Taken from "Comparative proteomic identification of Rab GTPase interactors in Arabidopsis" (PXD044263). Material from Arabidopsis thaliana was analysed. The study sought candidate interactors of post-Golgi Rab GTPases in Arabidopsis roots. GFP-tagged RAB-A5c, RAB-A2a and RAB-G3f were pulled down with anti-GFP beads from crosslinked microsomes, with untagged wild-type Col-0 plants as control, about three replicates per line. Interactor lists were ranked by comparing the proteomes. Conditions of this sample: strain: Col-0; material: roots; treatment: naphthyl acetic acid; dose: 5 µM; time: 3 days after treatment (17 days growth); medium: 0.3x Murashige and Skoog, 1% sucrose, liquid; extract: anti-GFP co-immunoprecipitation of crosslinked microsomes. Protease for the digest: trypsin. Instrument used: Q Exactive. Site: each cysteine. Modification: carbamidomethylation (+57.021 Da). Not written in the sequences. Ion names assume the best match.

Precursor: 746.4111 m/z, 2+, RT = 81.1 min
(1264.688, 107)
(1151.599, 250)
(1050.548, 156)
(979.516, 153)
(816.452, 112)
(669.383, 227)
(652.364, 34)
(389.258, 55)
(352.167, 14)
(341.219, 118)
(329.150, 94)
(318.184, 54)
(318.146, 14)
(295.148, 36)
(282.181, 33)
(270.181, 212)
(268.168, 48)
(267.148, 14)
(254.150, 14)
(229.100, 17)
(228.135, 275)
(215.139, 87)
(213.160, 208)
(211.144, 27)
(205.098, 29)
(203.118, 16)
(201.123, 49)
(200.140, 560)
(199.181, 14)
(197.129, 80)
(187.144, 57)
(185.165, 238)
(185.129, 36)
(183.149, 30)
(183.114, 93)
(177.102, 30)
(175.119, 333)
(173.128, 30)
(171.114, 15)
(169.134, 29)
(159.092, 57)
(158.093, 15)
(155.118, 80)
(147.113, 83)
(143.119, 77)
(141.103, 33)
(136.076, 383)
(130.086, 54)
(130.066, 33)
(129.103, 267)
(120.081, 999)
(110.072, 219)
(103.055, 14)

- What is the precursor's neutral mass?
  That works out to 1490.808 Da: (m/z − 1.00728) × 2.

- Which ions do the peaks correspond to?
  120.08 imm F, 200.14 a2, 136.08 imm Y, 175.12 y1, 228.14 b2, 1151.60 y9, 669.38 y5, 110.07 imm H, 1050.55 y8, 979.52 y7, 341.22 b3, 816.45 y6, 1264.69 y10, 215.14 LT internal, 197.13 LT-H2O internal, 187.14 LT-CO internal, 295.15 y2-NH3, 183.15 PL-CO internal, 211.14 PL internal, 158.09 y1-NH3

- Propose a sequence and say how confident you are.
  NLLTAYFPLFHR, 0.99

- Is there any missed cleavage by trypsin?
  None were missed.

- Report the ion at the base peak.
  The signal at m/z 120.081 corresponds to imm F, namely the immonium ion of phenylalanine.

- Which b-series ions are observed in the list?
  b2 and b3.

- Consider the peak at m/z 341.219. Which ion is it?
  m/z 341.219 is identified as b3, representing the first 3 residues (NLL), charge 1+.